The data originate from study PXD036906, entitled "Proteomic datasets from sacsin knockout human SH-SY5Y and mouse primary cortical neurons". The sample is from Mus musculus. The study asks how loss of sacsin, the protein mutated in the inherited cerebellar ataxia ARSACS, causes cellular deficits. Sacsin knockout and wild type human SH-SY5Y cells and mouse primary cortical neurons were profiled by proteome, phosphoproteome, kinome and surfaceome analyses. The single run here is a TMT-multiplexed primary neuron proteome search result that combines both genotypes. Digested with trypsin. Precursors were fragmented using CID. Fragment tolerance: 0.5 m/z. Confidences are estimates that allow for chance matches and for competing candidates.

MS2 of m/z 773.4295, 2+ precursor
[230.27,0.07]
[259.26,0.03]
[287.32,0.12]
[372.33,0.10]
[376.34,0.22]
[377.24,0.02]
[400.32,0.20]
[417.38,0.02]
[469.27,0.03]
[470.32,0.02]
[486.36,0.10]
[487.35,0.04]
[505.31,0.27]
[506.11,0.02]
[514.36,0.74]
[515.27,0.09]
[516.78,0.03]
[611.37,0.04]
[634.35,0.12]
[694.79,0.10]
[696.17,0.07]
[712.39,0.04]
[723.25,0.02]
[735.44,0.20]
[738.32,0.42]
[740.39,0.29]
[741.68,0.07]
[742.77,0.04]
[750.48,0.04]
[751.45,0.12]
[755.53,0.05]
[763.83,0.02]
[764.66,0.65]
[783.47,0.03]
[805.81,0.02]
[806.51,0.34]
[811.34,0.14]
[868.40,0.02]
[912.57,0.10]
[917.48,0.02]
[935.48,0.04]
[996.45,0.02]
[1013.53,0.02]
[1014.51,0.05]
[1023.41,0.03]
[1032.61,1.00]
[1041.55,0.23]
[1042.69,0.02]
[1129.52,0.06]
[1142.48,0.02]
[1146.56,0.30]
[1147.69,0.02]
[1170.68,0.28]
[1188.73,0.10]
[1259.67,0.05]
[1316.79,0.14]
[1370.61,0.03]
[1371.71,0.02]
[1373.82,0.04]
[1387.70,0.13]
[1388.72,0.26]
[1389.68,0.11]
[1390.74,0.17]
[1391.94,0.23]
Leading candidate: (+229.16)-GLNPEATEEK(+229.16) (confident)
Chemical formula: C61[13C]8H114N14[15N]2O23
Theoretical neutral mass: 1544.8452 Da
Error: -0.5 ppm
Organism: Mus musculus
Neutral mass: 1544.844 Da
Peptide ends: one end was not made by the enzyme
Assigned peaks: y1 at 376.34 | y2 at 505.31 | y3 at 634.35 | y4 at 735.44 | y5 at 806.51 | y6 at 935.48 | y7 at 1032.61 | y7++ at 516.78 | y8 at 1146.56 | y9 at 1259.67 | b1 at 287.32 | b2 at 400.32 | b3 at 514.36 | b4 at 611.37 | b5 at 740.39 | b6 at 811.34 | b7 at 912.57 | b8 at 1041.55 | b9 at 1170.68 | y6-H2O at 917.48 | y7-H2O at 1014.51 | y8-NH3 at 1129.52 | a1 at 259.26 | a2 at 372.33 | a3 at 486.36 | a5 at 712.39 | a6 at 783.47 | prec-H2O++ at 764.66 | y1 M+1 at 377.24 | b3 M+1 at 515.27 | b8 M+1 at 1042.69 | y8 M+1 at 1147.69